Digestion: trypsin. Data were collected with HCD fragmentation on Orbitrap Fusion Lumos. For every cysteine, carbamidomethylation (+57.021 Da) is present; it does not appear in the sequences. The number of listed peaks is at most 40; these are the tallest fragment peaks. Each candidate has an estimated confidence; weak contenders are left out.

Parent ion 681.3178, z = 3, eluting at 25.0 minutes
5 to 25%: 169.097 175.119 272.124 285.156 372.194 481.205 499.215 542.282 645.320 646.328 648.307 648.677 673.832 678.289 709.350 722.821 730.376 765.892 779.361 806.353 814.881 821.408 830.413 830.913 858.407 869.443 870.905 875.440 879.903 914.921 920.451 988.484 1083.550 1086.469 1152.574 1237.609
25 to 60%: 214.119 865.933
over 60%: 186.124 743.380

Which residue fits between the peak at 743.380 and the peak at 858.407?
The spacing of 115.027 matches aspartate (D), whose residue mass is 115.027.

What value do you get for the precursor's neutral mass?
2040.932 Da. Working: subtract the proton mass 1.00728 from the m/z, then multiply by 3.

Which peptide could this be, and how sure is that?
NVAEALGHS(+79.97)PKDPGGGGGSVR
Posterior probability: 99%

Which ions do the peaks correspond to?
175.119 = y1 | 186.124 = a2 | 214.119 = b2 | 272.124 = int AEA | 285.156 = b3 | 372.194 = y9^2 | 542.282 = y12^2 | 645.320 = y14-98^2 | 646.328 = y8 | 673.832 = y15-98^2 | 722.821 = y15^2 | 730.376 = y16-98^2 | 743.380 = y9 | 765.892 = y17-98^2 | 779.361 = y16^2 | 814.881 = y17^2 | 830.413 = y18-98^2 | 830.913 = y18-98^2 13C | 858.407 = y10 | 865.933 = y19-98^2 | 914.921 = y19^2 | 1083.550 = y12 | 1152.574 = y13-98

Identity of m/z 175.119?
m/z 175.119, ion y1, the last residue (R), charge 1+.

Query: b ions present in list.
b2 and b3.

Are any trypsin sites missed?
1, located after K11.

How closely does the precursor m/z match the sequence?
Error -3.1 ppm vs. calculated m/z 681.3199.